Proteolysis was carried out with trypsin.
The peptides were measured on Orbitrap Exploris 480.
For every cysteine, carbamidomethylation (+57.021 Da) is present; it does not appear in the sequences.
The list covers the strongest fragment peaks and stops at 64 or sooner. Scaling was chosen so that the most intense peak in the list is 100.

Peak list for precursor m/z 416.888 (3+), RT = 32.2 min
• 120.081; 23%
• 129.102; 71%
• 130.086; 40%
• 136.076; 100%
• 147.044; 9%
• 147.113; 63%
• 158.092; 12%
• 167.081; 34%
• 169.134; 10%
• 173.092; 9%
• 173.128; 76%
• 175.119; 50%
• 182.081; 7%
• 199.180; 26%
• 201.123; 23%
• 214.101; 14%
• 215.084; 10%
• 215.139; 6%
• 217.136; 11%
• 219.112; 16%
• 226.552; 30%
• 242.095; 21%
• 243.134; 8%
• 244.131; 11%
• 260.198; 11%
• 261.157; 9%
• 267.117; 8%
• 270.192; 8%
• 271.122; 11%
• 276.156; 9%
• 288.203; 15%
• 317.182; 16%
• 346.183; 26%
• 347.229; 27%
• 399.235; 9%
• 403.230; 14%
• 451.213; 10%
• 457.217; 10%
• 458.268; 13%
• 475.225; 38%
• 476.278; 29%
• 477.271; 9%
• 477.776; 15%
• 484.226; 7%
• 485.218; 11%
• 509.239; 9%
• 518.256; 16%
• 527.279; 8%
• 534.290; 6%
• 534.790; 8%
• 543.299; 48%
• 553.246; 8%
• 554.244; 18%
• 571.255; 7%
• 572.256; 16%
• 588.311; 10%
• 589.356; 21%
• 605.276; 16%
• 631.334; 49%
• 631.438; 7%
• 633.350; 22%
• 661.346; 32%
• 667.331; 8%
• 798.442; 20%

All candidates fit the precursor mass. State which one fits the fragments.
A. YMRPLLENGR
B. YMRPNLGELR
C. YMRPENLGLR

A - YMRPLLENGR.

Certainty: 0.99
Fragment annotation: 136.076 is immonium Y, 158.092 is y1-NH3, 175.119 is y1, 267.117 is a2, 346.183 is y3, 451.213 is b3, 457.217 is y4-H2O, 475.225 is y4, 477.776 is y8²⁺, 534.290 is y9-H2O²⁺, 534.790 is y9-NH3²⁺, 543.299 is y9²⁺, 588.311 is y5, 633.350 is a5, 661.346 is b5, 798.442 is y7